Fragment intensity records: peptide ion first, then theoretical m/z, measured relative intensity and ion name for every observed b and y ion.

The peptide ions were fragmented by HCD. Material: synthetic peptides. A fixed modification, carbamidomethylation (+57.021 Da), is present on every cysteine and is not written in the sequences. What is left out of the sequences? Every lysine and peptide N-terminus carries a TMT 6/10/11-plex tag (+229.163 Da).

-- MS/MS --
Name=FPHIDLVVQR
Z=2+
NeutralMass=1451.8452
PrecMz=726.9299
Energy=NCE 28
#m/z intensité attribution
175.119 14 y1
303.178 2 y2
377.239 100 b1
420.234 2 b5^2+
476.776 11 b6^2+
526.311 9 b7^2+
538.814 19 y9^2+
575.845 2 b8^2+
611.350 4 b3
614.398 55 y5
639.874 5 b9^2+
724.434 10 b4
729.425 10 y6
839.461 36 b5
842.509 6 y7
952.545 4 b6
979.568 4 y8
1051.614 5 b7
1076.621 91 y9
1150.682 4 b8
1278.741 6 b9

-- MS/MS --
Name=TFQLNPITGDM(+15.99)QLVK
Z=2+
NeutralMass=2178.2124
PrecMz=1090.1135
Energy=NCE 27
#m/z intensité attribution
331.218 21 b1
376.276 63 y1
475.344 21 y2
478.286 18 b2
588.428 8 y3
606.345 31 b3
673.881 3 y10^2+
719.429 41 b4
833.472 100 b5
863.522 20 y5
930.525 5 b6
1035.571 17 y7
1043.609 27 b7
1136.618 16 y8
1144.656 18 b8
1316.705 18 b10
1346.755 32 y10
1460.798 9 y11
1573.882 4 y12
1803.951 5 b14

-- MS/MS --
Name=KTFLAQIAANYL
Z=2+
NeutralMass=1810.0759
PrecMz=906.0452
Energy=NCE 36
#m/z intensité attribution
295.165 5 y2
574.366 100 b6^2+
587.428 4 b1
630.908 39 b7^2+
666.426 37 b8^2+
688.476 2 b2
701.945 12 b9^2+
758.966 6 b10^2+
835.544 3 b3
948.628 4 b4
1019.665 6 b5
1147.724 8 b6
1260.808 3 b7
1331.845 2 b8

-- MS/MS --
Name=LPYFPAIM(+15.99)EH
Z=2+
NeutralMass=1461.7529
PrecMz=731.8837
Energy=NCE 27
#m/z intensité attribution
156.077 88 y1
285.119 28 y2
343.254 100 b1
432.155 35 y3
545.239 13 y4
713.329 26 y6
750.439 48 b4
860.397 5 y7
918.529 28 b6
1031.613 34 b7
1120.513 50 y9
1178.648 19 b8
1307.691 23 b9

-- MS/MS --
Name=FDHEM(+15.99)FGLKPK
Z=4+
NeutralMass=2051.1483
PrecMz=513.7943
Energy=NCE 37
#m/z intensité attribution
237.168 6 y2^2+
315.166 66 b3^2+
376.276 13 y1
377.239 4 b1
379.687 77 b4^2+
415.797 25 y3^2+
453.205 27 b5^2+
472.339 25 y4^2+
473.328 87 y2
492.266 100 b2
500.850 76 y5^2+
520.971 3 y9^3+
526.739 3 b6^2+
527.283 3 b9^3+
555.250 9 b7^2+
574.384 91 y6^2+
629.324 47 b3
647.901 14 y7^2+
712.423 4 y8^2+
830.586 1 y3
838.466 3 y10^2+

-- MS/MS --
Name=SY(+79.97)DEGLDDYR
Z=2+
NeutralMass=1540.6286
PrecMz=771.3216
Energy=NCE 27
#m/z intensité attribution
175.119 7 y1
317.202 1 b1
338.182 100 y2
453.209 15 y3
568.236 1 y4
675.259 17 b3
738.342 5 y6
804.301 7 b4
861.323 2 b5
867.384 10 y7
974.407 2 b6
1089.434 10 b7
1204.461 43 b8
1367.524 2 b9

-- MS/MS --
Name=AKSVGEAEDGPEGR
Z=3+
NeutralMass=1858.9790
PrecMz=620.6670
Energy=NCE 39
#m/z intensité attribution
175.119 14 y1
232.140 33 y2
301.207 4 b1
329.736 5 b2^2+
373.252 13 b3^2+
422.786 17 b4^2+
451.297 6 b5^2+
458.236 3 y4
515.257 100 y5
515.818 28 b6^2+
551.337 14 b7^2+
615.858 17 b8^2+
630.284 7 y6
658.465 1 b2
673.372 82 b9^2+
701.883 25 b10^2+
750.409 1 b11^2+
759.327 3 y7
780.397 2 y13^2+
814.930 7 b12^2+
830.364 7 y8
843.441 5 b13^2+
959.406 1 y9
1016.428 6 y10
1115.496 1 y11
1202.528 2 y12

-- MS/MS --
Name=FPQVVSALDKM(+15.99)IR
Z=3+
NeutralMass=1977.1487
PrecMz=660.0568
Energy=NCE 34
#m/z intensité attribution
175.119 30 y1
288.203 7 y2
377.239 100 b1
396.752 71 y4^2+
454.265 2 y5^2+
510.807 4 y6^2+
589.842 6 y8^2+
602.350 25 b3
688.910 5 y10^2+
701.418 28 b4
752.940 3 y11^2+
772.466 8 b10^2+
800.487 13 b5
801.466 71 y12^2+
845.984 6 b11^2+
887.519 4 b6
902.526 8 b12^2+
907.523 2 y5
958.556 4 b7
1186.667 16 b9
1277.745 2 y9

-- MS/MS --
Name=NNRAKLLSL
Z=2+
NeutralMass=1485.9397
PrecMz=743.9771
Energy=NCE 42
#m/z intensité attribution
132.102 12 y1
219.134 17 y2
344.213 68 b1
458.256 37 b2
521.830 100 b5^2+
578.372 96 b6^2+
614.357 54 b3
634.914 65 b7^2+
678.430 54 b8^2+
685.394 53 b4
802.560 20 y5
873.597 31 y6

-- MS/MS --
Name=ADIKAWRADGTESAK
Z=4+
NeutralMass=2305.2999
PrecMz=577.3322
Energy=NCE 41
#m/z intensité attribution
224.160 3 y2^2+
267.676 2 y3^2+
301.207 13 b1
376.276 63 y1
416.234 73 b2
433.936 13 b7^3+
443.792 30 b4^2+
447.313 37 y2
457.615 3 b8^3+
479.310 45 b5^2+
495.957 100 b9^3+
514.965 5 b10^3+
529.318 9 b3
534.345 61 y3
548.647 3 b11^3+
572.350 20 b6^2+
591.661 15 b12^3+
593.337 5 y12^3+
620.672 4 b13^3+
631.032 30 y13^3+
644.351 3 b14^3+
663.387 20 y4
669.374 6 y14^3+
675.354 3 y10^2+
685.919 1 b8^2+
710.873 3 y11^2+
743.433 8 b9^2+
764.435 7 y5
821.457 34 y6
822.467 13 b11^2+
886.988 5 b12^2+
889.502 1 y12^2+
930.504 4 b13^2+
936.484 3 y7
966.023 2 b14^2+
1007.521 5 y8

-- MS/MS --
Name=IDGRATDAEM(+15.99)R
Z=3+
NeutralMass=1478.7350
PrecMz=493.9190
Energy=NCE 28
#m/z intensité attribution
175.119 8 y1
226.102 5 y3^2+
322.154 27 y2
336.206 14 b4^2+
343.254 6 b1
371.724 3 b5^2+
422.248 2 b6^2+
451.197 1 y3
458.281 63 b2
479.761 90 b7^2+
511.738 100 y9^2+
515.280 7 b8^2+
522.234 19 y4
569.251 8 y10^2+
579.801 87 b9^2+
637.261 3 y5
653.319 8 b10^2+
809.346 2 y7

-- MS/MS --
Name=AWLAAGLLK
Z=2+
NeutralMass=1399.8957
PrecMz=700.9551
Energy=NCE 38
#m/z intensité attribution
301.207 100 b1
376.276 83 y1
487.287 95 b2
489.360 42 y2
600.371 73 b3
602.444 13 y3
659.465 59 y4
671.408 67 b4
730.502 58 y5
742.445 37 b5
799.466 33 b6
801.540 71 y6
912.550 25 b7
914.624 39 y7
1025.635 15 b8
1100.703 27 y8